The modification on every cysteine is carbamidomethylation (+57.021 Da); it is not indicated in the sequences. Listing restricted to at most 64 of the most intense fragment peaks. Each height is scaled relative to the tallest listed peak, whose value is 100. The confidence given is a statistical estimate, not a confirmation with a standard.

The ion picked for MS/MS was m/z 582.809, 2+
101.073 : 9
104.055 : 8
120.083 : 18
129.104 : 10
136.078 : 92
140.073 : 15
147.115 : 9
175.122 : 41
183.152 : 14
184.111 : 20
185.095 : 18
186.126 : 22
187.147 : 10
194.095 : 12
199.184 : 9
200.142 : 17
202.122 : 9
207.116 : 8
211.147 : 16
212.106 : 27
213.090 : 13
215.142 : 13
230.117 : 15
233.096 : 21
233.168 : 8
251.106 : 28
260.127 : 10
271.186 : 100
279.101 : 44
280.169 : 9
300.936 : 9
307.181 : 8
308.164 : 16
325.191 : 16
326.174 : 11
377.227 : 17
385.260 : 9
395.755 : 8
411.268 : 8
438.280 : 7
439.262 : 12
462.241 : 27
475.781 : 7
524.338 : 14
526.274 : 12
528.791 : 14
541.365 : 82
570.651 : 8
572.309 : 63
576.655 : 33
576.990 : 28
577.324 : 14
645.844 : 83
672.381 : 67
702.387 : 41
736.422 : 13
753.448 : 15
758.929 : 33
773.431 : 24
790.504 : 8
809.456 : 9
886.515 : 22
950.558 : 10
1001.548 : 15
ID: YDLTPLWEK - 99%
Mods: none
Elemental formula: C56H81N11O16
Backbone bonds with an ion: 6 of 8
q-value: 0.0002
Species: Brochothrix thermosphacta
Neutral mass: 1163.603 Da
Stretches of unproven order: P5-L6, W7-E8
Fragment annotation:
101.073 : 9 [n/a]
104.055 : 8 [n/a]
120.083 : 18 [n/a]
129.104 : 10 [y(1)-18]
136.078 : 92 [imm(Y)]
140.073 : 15 [n/a]
147.115 : 9 [y(1)]
175.122 : 41 [n/a]
183.152 : 14 [n/a]
184.111 : 20 [n/a]
185.095 : 18 [n/a]
186.126 : 22 [n/a]
187.147 : 10 [n/a]
194.095 : 12 [n/a]
199.184 : 9 [n/a]
200.142 : 17 [n/a]
202.122 : 9 [n/a]
207.116 : 8 [n/a]
211.147 : 16 [n/a]
212.106 : 27 [n/a]
213.090 : 13 [n/a]
215.142 : 13 [n/a]
230.117 : 15 [n/a]
233.096 : 21 [n/a]
233.168 : 8 [n/a]
251.106 : 28 [a(2)]
260.127 : 10 [n/a]
271.186 : 100 [n/a]
279.101 : 44 [b(2)]
280.169 : 9 [n/a]
300.936 : 9 [n/a]
307.181 : 8 [n/a]
308.164 : 16 [n/a]
325.191 : 16 [n/a]
326.174 : 11 [n/a]
377.227 : 17 [n/a]
385.260 : 9 [n/a]
395.755 : 8 [n/a]
411.268 : 8 [n/a]
438.280 : 7 [n/a]
439.262 : 12 [n/a]
462.241 : 27 [y(3)]
475.781 : 7 [n/a]
524.338 : 14 [n/a]
526.274 : 12 [internal PLWE]
528.791 : 14 [n/a]
541.365 : 82 [n/a]
570.651 : 8 [n/a]
572.309 : 63 [n/a]
576.655 : 33 [n/a]
576.990 : 28 [n/a]
577.324 : 14 [n/a]
645.844 : 83 [n/a]
672.381 : 67 [y(5)]
702.387 : 41 [n/a]
736.422 : 13 [n/a]
753.448 : 15 [n/a]
758.929 : 33 [n/a]
773.431 : 24 [y(6)]
790.504 : 8 [n/a]
809.456 : 9 [n/a]
886.515 : 22 [y(7)]
950.558 : 10 [n/a]
1001.548 : 15 [y(8)]

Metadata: The sample: material: bacterial cells; medium: meat simulation medium; time: exponential growth phase. The protein sample was treated with trypsin for digestion. Peptides were fragmented with HCD and the spectra were recorded on Q Exactive HF-X.